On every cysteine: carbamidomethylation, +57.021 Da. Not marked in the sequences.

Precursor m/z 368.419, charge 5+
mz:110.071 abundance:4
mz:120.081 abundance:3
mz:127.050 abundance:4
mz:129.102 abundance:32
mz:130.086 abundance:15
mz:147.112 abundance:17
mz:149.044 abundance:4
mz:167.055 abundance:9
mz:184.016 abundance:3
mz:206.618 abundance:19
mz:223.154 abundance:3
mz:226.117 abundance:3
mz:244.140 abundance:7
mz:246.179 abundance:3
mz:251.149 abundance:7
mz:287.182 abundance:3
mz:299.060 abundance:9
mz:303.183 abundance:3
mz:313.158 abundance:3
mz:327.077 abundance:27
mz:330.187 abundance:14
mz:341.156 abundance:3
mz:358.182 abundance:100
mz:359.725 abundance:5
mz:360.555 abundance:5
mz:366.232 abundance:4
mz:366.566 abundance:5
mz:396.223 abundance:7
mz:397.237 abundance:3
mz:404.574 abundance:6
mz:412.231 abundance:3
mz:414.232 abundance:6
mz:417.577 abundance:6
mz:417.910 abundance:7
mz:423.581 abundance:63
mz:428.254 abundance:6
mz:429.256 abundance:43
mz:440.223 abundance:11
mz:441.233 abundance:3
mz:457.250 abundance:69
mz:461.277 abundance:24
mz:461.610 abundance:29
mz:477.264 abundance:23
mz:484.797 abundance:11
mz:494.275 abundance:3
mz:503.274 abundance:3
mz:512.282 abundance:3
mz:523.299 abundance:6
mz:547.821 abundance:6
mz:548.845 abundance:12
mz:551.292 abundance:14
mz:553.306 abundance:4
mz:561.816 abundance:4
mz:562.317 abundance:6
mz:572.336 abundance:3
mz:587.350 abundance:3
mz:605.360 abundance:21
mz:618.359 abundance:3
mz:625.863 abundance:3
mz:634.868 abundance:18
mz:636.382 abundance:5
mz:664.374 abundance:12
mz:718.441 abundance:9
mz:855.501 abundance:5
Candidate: RSNVLGDKLHIKGSSVK
Probability: 0.99
Modifications: none
Matched intensity: 76%
From protein: Myeloid leukemia factor 1 (MLF1, P58340)
Position in protein: 248-264
Organism: Homo sapiens
What each peak is:
m/z 358.182: b_3
m/z 457.250: b_4
m/z 423.581: y_12^3
m/z 429.256: a_4
m/z 129.102: y_1-H2O
m/z 461.610: y_13^3 iso1
m/z 461.277: y_13^3
m/z 477.264: y_5
m/z 605.360: y_6
m/z 634.868: y_12^2
m/z 147.112: y_1
m/z 130.086: y_1-NH3
m/z 330.187: a_3
m/z 548.845: y_10^2
m/z 440.223: b_4-NH3
m/z 484.797: y_9^2
m/z 718.441: y_7
m/z 251.149: int. LH
m/z 244.140: b_2
m/z 414.232: int. SNVL
m/z 428.254: y_8^2
m/z 404.574: y_11^3
m/z 359.725: y_7^2
m/z 366.566: y_10^3 iso1
m/z 855.501: y_8
m/z 366.232: y_10^3
m/z 553.306: b_5-NH3
m/z 110.071: immonium H
m/z 341.156: b_3-NH3
m/z 223.154: int. LH-CO
m/z 625.863: y_12-H2O^2
m/z 587.350: y_6-H2O
m/z 303.183: y_6^2
m/z 246.179: y_2

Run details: Organism(s): Homo sapiens. Protease for the digest: trypsin. Note that fragmentation was by HCD.